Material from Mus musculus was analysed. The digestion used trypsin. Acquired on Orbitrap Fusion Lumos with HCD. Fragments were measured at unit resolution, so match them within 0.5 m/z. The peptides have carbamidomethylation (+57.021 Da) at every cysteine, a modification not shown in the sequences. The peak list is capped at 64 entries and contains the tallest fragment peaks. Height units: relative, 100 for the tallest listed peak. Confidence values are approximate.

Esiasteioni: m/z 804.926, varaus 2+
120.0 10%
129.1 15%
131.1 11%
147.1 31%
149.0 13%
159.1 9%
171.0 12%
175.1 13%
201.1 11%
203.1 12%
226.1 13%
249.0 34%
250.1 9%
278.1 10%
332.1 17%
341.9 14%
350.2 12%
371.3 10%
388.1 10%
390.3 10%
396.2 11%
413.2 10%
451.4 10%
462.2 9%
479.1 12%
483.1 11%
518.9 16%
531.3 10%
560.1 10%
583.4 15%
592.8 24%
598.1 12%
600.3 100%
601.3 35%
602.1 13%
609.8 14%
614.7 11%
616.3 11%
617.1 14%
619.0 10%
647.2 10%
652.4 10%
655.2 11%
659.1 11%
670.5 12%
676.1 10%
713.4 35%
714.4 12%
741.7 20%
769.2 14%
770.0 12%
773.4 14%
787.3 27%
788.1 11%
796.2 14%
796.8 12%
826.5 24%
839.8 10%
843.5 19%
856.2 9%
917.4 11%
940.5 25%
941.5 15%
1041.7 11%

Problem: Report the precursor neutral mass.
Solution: A neutral mass of 1607.837 Da follows from (m/z − 1.00728) × 2.

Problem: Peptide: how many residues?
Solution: 14 residues long.

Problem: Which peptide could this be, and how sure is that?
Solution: M(ox)TTFATNLLPLSQR (99%)

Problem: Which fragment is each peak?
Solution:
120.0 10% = ?
129.1 15% = ?
131.1 11% = ?
147.1 31% = ?
149.0 13% = ?
159.1 9% = ?
171.0 12% = ?
175.1 13% = y1
201.1 11% = ?
203.1 12% = ?
226.1 13% = ?
249.0 34% = b2
250.1 9% = ?
278.1 10% = ?
332.1 17% = b3-H2O
341.9 14% = ?
350.2 12% = b3
371.3 10% = ?
388.1 10% = ?
390.3 10% = y3
396.2 11% = ?
413.2 10% = ?
451.4 10% = ?
462.2 9% = ?
479.1 12% = b4-H2O
483.1 11% = ?
518.9 16% = ?
531.3 10% = ?
560.1 10% = ?
583.4 15% = ?
592.8 24% = ?
598.1 12% = ?
600.3 100% = y5
601.3 35% = y5 isotope
602.1 13% = ?
609.8 14% = ?
614.7 11% = ?
616.3 11% = ?
617.1 14% = ?
619.0 10% = ?
647.2 10% = ?
652.4 10% = ?
655.2 11% = ?
659.1 11% = ?
670.5 12% = ?
676.1 10% = ?
713.4 35% = y6
714.4 12% = y6 isotope
741.7 20% = ?
769.2 14% = ?
770.0 12% = ?
773.4 14% = ?
787.3 27% = ?
788.1 11% = ?
796.2 14% = parent-H2O++
796.8 12% = ?
826.5 24% = y7
839.8 10% = ?
843.5 19% = ?
856.2 9% = ?
917.4 11% = ?
940.5 25% = y8
941.5 15% = y8 isotope
1041.7 11% = y9

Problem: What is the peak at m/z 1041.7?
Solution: m/z: 1041.7 | Ion: y9 | Description: the last 9 residues (TNLLPLSQR), charge 1+